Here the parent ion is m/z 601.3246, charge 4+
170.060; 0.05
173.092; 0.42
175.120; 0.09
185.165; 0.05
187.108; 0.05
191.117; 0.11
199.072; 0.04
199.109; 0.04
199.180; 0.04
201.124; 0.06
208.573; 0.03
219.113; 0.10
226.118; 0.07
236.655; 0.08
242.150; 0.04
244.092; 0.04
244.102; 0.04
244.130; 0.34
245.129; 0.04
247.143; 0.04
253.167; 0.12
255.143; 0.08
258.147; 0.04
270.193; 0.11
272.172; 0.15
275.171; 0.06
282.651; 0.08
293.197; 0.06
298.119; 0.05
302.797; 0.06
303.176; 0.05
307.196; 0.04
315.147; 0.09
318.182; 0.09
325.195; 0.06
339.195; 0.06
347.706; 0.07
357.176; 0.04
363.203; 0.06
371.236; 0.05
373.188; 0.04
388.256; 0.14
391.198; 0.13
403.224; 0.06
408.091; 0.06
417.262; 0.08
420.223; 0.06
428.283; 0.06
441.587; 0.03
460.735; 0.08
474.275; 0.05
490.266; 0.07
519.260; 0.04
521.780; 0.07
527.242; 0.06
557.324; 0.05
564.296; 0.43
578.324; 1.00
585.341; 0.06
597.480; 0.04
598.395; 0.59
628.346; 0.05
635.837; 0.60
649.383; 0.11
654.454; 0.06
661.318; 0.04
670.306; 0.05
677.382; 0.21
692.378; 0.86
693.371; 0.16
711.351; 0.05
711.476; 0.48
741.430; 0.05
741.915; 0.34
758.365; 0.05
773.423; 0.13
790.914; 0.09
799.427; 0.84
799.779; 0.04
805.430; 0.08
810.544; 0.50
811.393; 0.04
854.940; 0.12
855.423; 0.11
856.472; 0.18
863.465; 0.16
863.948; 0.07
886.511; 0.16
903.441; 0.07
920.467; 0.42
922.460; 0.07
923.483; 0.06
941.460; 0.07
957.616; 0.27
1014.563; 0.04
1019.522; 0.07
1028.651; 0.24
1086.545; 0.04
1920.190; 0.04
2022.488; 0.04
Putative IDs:
- IRFM[+15.9949]LQDVLDLRQSNWVPR, probability 0.99
Mods: oxidation on M4
Calculated monoisotopic mass: 2401.2689 Da
Precursor mass error: +0.2 ppm
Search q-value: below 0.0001
Protein: Eukaryotic translation initiation factor 4 gamma 1 (Eif4g1, Q6NZJ6)
Protein positions: 979-997
Residues whose order the peaks leave open: I1-R2, R12-N15
Fragment matches:
- y9++, 578.324
- y11++, 692.378
- y13++, 799.427
- y10++, 635.837
- b4+, 564.296
- b7+, 920.467
- y12++, 741.915
- b5+, 677.382
- b7-CH4SO+, 856.472
- y14++, 863.465
- y2+, 272.172
- y14-NH3++, 854.940
- b2-NH3+, 253.167
- a5+, 649.383
- b2+, 270.193
- y1+, 175.120
- y13-NH3++, 790.914
- b6+, 805.430
- b3+, 417.262
- y2-NH3+, 255.143
- b7++, 460.735
- b4++, 282.651
- b7-NH3+, 903.441
- y8++, 521.780
- b6++, 403.224
- b15++, 923.483
- b5++, 339.195
- y3+, 371.236
- y4+, 557.324
- internal LQD, 357.176
- internal LQ, 242.150
- internal QD, 244.092

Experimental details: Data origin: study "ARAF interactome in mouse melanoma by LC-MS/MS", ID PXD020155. In terms of species, the sample is from Mus musculus. Conditions of this sample: strain: NRAS-mutated mouse melanoma cells; material: cultured melanoma cells; medium: HAM F-12 with 10% fetal bovine serum; extract: anti-ARAF immunoprecipitation, on-bead tryptic digest. Protein cleavage by trypsin. MS/MS on Q Exactive HF-X, fragmentation by HCD.